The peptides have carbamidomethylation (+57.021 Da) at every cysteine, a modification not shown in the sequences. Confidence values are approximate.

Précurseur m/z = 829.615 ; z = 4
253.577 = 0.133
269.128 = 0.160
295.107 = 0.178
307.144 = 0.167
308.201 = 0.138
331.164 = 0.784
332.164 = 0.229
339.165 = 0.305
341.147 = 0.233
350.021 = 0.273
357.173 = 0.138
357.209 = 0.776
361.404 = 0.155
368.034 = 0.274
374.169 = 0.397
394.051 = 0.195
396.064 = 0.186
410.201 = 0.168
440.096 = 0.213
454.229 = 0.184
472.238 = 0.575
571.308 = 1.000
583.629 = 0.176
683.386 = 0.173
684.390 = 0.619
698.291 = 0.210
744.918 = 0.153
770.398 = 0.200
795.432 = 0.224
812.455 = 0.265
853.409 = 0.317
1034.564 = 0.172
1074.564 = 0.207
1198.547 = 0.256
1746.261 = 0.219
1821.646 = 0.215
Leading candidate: YSSQFGGGSQYAYFHEEDESSFQLVDTAR[Label:13C(6)15N(4)]
Match confidence: low, 60%
Neutral mass: 3314.431 Da
Assigned peaks:
y3 357.209
y4 472.238
y5 571.308
y6 684.390
y7 812.455
y4-H2O 454.229

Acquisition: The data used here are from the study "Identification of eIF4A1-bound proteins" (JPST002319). Organism of origin: Homo sapiens. Recorded for this sample: strain: HEK293; material: cells; extract: streptavidin pulldown; silac mix: light naive cells vs heavy SBP-tagged eIF4A1-expressing cells. Cleavage enzyme: trypsin. Spectrometer: Q Exactive.